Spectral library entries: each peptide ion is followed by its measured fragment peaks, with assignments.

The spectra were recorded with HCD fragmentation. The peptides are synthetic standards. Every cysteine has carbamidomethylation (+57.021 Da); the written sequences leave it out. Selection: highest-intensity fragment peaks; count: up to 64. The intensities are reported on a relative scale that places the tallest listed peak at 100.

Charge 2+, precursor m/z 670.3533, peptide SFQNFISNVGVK
101.071: 7 = imm Q
120.081: 23 = imm F
129.103: 6 = y1-H2O
130.086: 7 = y1-NH3
147.113: 18 = y1
199.180: 59
207.113: 90 = a2
219.149: 5
225.099: 4
226.082: 5
227.175: 57
229.118: 5
235.108: 25 = b2
243.109: 14 = int QN
246.181: 11 = y2
276.133: 7 = int FQ
303.203: 27 = y3
340.260: 4
345.155: 6 = b3-H2O
361.207: 4
363.166: 16 = b3
373.150: 11
390.177: 8 = int FQN
390.239: 11
402.271: 9 = y4
415.175: 6
432.187: 5
441.210: 5
455.214: 7
458.239: 7
460.182: 9 = b4-NH3
474.294: 4
477.210: 12 = b4
486.232: 5
489.310: 4
516.314: 15 = y5
528.269: 5
544.298: 46 = y10-H2O++
545.288: 4
553.305: 12 = y10++
557.782: 6
579.255: 9
603.346: 100 = y6
606.267: 4 = b5-H2O
607.251: 9 = b5-NH3
618.328: 4 = y11-NH3++
624.278: 17 = b5
661.849: 8
675.342: 4
700.388: 47
716.430: 89 = y7
720.333: 4 = b6-NH3
801.386: 4
863.499: 46 = y8
869.397: 4
886.452: 32
960.518: 7 = y9-NH3
977.542: 76 = y9
1001.478: 49
1071.544: 4
1088.573: 23 = y10-NH3
1105.603: 21 = y10
1114.563: 65
1227.650: 4
Confidence: very high

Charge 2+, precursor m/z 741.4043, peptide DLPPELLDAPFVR
120.081: 2 = imm F
126.055: 6
141.102: 1
158.093: 1 = y1-NH3
167.082: 1
167.118: 3 = int PP-CO
175.119: 17 = y1
183.113: 2
195.113: 9 = int PP
199.108: 15 = int PE-CO
199.180: 1
201.124: 28 = a2
215.140: 3 = int EL-CO
227.103: 38 = int PE
229.118: 9 = b2
239.139: 1
243.135: 3 = int EL
245.129: 2 = int PF
257.161: 3 = y2-NH3
274.188: 2 = y2
296.161: 3
316.166: 1 = int APF
324.155: 18 = int PPE
326.172: 2 = b3
340.187: 24 = int PEL
342.203: 1 = int LLD
344.197: 2 = int PFV
409.249: 7
421.254: 1 = y3
425.278: 3
437.241: 11 = int LPPE
453.276: 4
455.214: 1
458.279: 1
501.283: 9 = y4-NH3
518.309: 23 = y4
522.335: 4
526.248: 1
550.327: 6 = int PPELL
552.267: 2 = b5
568.297: 7 = int PELLD
569.816: 3 = y10-H2O++
571.338: 2
572.321: 4 = y5-NH3
578.822: 25 = y10++
589.346: 100 = y5
618.343: 1 = y11-H2O++
619.344: 1
627.349: 81 = y11++
637.352: 1 = a6
639.335: 2 = int PELLDA
665.351: 14 = b6
687.348: 2 = y6-NH3
704.373: 43 = y6
708.395: 1
736.388: 5
817.457: 33 = y7
930.542: 36 = y8
980.511: 2
1041.578: 3 = y9-H2O
1059.585: 23 = y9
1139.614: 1 = y10-NH3
1156.637: 55 = y10
1253.691: 8 = y11
Confidence: very high

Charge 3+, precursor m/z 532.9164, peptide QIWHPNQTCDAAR
101.071: 8 = a1
110.071: 21 = imm H
120.081: 8
129.066: 11
129.102: 18
133.043: 9 = imm C(cam)
136.076: 9
147.113: 15
159.091: 22 = imm W
175.119: 22 = y1
185.092: 15
196.144: 20
197.128: 45
212.103: 18 = int PN
213.087: 7
214.155: 30 = a2
224.139: 14 = b2-H2O
242.150: 8 = b2
246.156: 10 = y2
260.145: 12
296.150: 15 = int WH-CO
296.629: 10 = y5++
307.116: 13
317.193: 49 = y3
324.145: 43 = int WH
340.161: 11 = int PNQ
379.691: 13 = b6-H2O++
380.186: 8 = b6-NH3++
410.219: 22 = b3-H2O
432.220: 61 = y4
443.718: 11 = b7-H2O++
444.213: 10 = b7-NH3++
474.737: 9
488.690: 12
499.214: 7
499.710: 8
507.726: 9 = y9-H2O++
508.216: 22 = y9-NH3++
515.240: 7
515.562: 9
516.729: 45 = y9++
519.283: 24
520.271: 26
521.236: 24
521.571: 27
526.912: 50 = precursor-H2O+++
547.277: 36 = b4-H2O
548.263: 41 = b4-NH3
576.252: 9 = y10-H2O++
585.258: 13 = y10++
592.251: 100 = y5
669.790: 8 = y11-NH3++
678.297: 13 = y11++
693.298: 52 = y6
759.360: 25 = b6-NH3
776.383: 11 = b6
804.330: 13 = y7-NH3
821.359: 19 = y7
822.373: 7
851.418: 8
887.410: 15 = b7-NH3
935.401: 18 = y8
1015.438: 10
1032.452: 64 = y9
Confidence: very high

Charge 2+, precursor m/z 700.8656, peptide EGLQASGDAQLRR
136.075: 1
175.120: 7 = y1
187.071: 1 = b2
242.150: 1 = int LQ
282.146: 2 = b3-H2O
299.171: 1 = int GLQ
300.153: 1 = b3
322.205: 4
335.135: 1
410.204: 3 = b4-H2O
428.211: 2 = b4
451.743: 1 = y8++
454.222: 1
459.181: 1
469.289: 2 = int AQLR
481.241: 3 = b5-H2O
499.248: 2 = b5
542.779: 2 = y10-NH3++
551.296: 3 = y10++
551.789: 1
607.834: 2 = y11++
608.345: 1
626.380: 2 = y5-NH3
636.345: 27 = y12++
643.400: 22 = y5
678.850: 1
679.854: 3
682.841: 2
683.350: 4
691.325: 3
691.862: 100 = precursor-H2O++
692.853: 11
695.609: 3
695.758: 2
696.096: 2
706.182: 3
706.694: 3
758.326: 10 = b8
798.418: 3 = y7-NH3
885.453: 6 = y8-NH3
902.474: 2 = y8
907.430: 4
937.281: 1
956.482: 5 = y9-NH3
973.515: 2 = y9
1065.512: 1
1160.557: 1
1226.616: 4 = b12
1244.633: 3
Confidence: very high